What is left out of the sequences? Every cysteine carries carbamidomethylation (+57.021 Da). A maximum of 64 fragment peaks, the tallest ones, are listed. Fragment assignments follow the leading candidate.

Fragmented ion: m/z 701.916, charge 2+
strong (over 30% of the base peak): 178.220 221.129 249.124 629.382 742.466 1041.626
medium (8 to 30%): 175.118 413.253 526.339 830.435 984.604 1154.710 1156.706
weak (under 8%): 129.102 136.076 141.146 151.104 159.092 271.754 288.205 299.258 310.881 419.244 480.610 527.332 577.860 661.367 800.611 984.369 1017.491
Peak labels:
629.38,y5
1041.63,y8
221.13,a2
249.12,b2
742.47,y6
1154.71,y9
413.25,internal-IGK(+114.04)
526.34,internal-IGK(+114.04)I
175.12,y1
577.86,y9^2
419.24,y3
661.37,b5
288.21,y2
Possible identities:
1. TFIGK(+114.04)IPIMLR (99%)
Chemical formula: C65H111N17O15S
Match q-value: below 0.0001
Measured neutral mass: 1401.817 Da

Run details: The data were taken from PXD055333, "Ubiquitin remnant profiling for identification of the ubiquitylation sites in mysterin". The sample analysed here came from Homo sapiens. Recorded for this sample: strain: HEK293T; material: cells; genotype: mysterin RING finger mutant (H4014N) overexpression; extract: K-ε-GG ubiquitin remnant peptide enrichment. Protease for the digest: trypsin. Note that the data were acquired on Orbitrap Fusion Lumos with HCD fragmentation.